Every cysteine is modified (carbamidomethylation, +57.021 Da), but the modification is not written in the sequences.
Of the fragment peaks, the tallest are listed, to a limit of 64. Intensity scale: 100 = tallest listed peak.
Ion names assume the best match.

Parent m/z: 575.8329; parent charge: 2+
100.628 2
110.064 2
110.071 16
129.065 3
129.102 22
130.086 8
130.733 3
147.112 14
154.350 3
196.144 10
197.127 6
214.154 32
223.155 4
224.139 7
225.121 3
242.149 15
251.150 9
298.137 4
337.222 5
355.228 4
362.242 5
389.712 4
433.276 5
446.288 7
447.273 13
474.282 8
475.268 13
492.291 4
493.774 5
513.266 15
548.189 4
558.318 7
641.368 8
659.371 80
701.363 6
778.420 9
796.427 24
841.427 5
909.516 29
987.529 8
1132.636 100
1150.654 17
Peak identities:
- 147.112: y1
- 362.242: y3
- 433.276: y4
- 659.371: y6
- 796.427: y7
- 909.516: y8
- 242.149: b2
- 492.291: b4
- 129.102: y1-H2O
- 130.086: y1-NH3
- 778.420: y7-H2O
- 389.712: y7-H2O++
- 224.139: b2-H2O
- 225.121: b2-NH3
- 337.222: b3-H2O
- 474.282: b4-H2O
- 475.268: b4-NH3
- 701.363: b6-NH3
- 987.529: b9-NH3
- 493.774: b9-H2O++
- 214.154: a2
- 1150.654: precursor
- 223.155: int LH-CO
- 251.150: int LH
- 298.137: int PEA
- 513.266: int PEASK
- 110.071: Imm-H
Ranking: {"QILHPEASKK": "firm, 99%"}
Elemental formula: C51H87N15O15; Calculated monoisotopic mass: 1149.6506 Da; Mass error: +0.6 ppm; Matched intensity: 68%; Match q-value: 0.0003; Measured neutral mass: 1149.651 Da

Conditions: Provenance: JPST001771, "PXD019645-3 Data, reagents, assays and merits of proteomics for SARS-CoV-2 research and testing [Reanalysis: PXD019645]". Sample conditions: material: cells. Enzymatic digestion was performed using trypsin. Instrument = Orbitrap Fusion Lumos.